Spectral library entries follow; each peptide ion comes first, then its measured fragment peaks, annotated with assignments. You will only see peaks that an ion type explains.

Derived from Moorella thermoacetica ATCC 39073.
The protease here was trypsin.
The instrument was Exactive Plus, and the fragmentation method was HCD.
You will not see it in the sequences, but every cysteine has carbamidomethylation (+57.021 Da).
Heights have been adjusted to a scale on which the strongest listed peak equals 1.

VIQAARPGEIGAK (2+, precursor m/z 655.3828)
101.072;0.28 imm Q,
102.055;0.13 imm E,
112.087;0.06 imm R-NH3,
115.087;0.19 int(AA-CO),
129.066;0.05 int(GA),
129.102;1.00 y1-H2O+,
130.087;0.39 y1-NH3+,
143.081;0.04 int(AA),
147.113;0.70 y1+,
171.112;0.05 int(IG),
185.165;0.78 a2+,
201.123;0.46 y2-NH3+,
213.160;0.26 b2+,
218.150;0.17 y2+,
242.148;0.06 int(IQ),
275.171;0.22 y3+,
341.218;0.07 b3+,
388.256;0.25 y4+,
540.799;0.07 y11-NH3++,
549.306;0.49 y11++,
605.851;0.35 y12++,
639.387;0.15 b6+,
646.874;0.06 precursor-NH3++,
671.368;0.19 y7+,
776.432;0.04 b8-NH3+,
898.502;0.13 y9+,
922.513;0.32 b9+,
969.539;0.33 y10+,
1092.616;0.08 b11+,
1097.606;0.42 y11+,
1163.645;0.18 b12+
ID confidence: 0.99

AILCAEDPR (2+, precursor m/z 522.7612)
84.045;0.03 imm E-H2O,
86.097;0.64 imm L/I,
102.055;0.04 imm E,
112.087;0.02 imm R-NH3,
133.043;0.03 imm C(cam),
157.134;0.84 a2+,
158.092;0.02 y1-NH3+,
173.092;0.06 int(AE-CO),
175.119;0.13 y1+,
185.129;0.51 b2+,
201.087;0.09 int(AE),
204.081;0.01 int(CA-CO),
232.075;0.03 int(CA),
246.128;0.02 int(LC-CO),
255.146;0.03 y2-NH3+,
272.172;1.00 y2+,
274.122;0.07 int(LC),
298.213;0.03 b3+,
345.159;0.02 int(LCA),
361.118;0.01 int(CAE),
476.146;0.05 int(CAED),
516.244;0.01 y4+,
587.278;0.06 y5+,
747.309;0.09 y6+,
860.402;0.08 y7+
ID confidence: 0.99